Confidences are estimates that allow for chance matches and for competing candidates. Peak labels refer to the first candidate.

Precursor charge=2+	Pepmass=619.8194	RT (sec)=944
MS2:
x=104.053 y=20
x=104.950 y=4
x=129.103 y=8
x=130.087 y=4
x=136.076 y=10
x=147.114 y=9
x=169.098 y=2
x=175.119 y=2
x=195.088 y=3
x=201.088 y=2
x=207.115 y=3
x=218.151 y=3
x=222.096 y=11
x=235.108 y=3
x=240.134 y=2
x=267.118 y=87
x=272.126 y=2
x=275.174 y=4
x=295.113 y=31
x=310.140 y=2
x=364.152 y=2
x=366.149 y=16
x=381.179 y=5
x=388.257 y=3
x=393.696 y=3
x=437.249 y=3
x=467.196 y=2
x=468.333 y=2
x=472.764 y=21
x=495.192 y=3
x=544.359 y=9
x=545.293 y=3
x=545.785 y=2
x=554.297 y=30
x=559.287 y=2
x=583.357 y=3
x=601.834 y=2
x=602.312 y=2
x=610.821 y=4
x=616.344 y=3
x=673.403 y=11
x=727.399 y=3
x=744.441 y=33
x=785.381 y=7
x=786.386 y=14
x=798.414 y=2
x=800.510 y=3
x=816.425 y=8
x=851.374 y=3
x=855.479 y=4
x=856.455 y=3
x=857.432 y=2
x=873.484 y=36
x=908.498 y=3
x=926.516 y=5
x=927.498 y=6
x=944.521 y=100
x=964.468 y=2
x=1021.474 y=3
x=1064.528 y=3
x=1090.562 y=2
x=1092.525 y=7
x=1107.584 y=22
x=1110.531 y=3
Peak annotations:
104.053  M immonium
129.103  y1-H2O
130.087  y1-NH3
136.076  Y immonium
147.114  y1
201.088  internal-AE
207.115  internal-YA-CO
218.151  y2
235.108  internal-YA
267.118  a2
272.126  internal-AEA
275.174  y3
295.113  b2
364.152  internal-YAE
366.149  b3
388.257  y4
437.249  y8^2+
467.196  a4
472.764  y9^2+
495.192  b4
544.359  y5
545.293  y10-H2O^2+
545.785  y10-NH3^2+
554.297  y10^2+
673.403  y6
744.441  y7
851.374  b7
855.479  y8-H2O
856.455  y8-NH3
873.484  y8
926.516  y9-H2O
927.498  y9-NH3
944.521  y9
964.468  b8
1021.474  b9
1064.528  a10
1090.562  y10-NH3
1092.525  b10
1107.584  y10
Candidate: MYAEAERLGAK
Conf.: 0.99
Modifications: none | Formula: C53H87N15O17S | Theoretical neutral mass: 1237.6125 Da | Error: +9.5 ppm | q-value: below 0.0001 | Stretches of unproven order: none

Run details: Recorded for this sample: material: cells; genotype: wild type; treatment: electron donor: methanol; dose: 20 mM; medium: sulfate basal medium with cobalt and vitamin B12; time: mid-exponential phase. Proteolysis was carried out with trypsin. Data were collected with HCD fragmentation on Orbitrap Exploris 480.